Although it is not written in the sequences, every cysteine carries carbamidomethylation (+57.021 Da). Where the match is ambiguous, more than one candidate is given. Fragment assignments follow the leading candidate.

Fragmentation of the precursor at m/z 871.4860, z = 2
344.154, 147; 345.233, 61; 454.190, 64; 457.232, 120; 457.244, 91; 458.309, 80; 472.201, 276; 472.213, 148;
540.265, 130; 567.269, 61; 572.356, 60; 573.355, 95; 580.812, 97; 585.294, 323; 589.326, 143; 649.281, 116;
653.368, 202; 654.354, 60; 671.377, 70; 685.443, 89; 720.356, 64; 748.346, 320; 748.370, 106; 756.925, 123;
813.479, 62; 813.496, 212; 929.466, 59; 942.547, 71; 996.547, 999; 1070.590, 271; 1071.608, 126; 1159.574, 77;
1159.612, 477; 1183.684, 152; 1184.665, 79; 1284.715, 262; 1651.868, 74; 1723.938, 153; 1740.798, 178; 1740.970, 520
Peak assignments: nothing assigned
ID: unidentified
Neutral mass: 1740.957 Da
A peptide near this m/z would explain some peaks: TQNLTIQEQLNIGIR, charge 2, m/z 870.98; its peaks: b3 344.154, b4 457.244, y4 458.309, y5 572.356, b6 671.377, y7 813.496, y9 1070.590, y10 1183.684

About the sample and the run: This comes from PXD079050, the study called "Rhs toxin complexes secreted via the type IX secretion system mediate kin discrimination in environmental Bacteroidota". Sampled organism(s): Chryseobacterium nematophagum. Enzyme: trypsin. The mass spectrometer used for acquisition was timsTOF HT.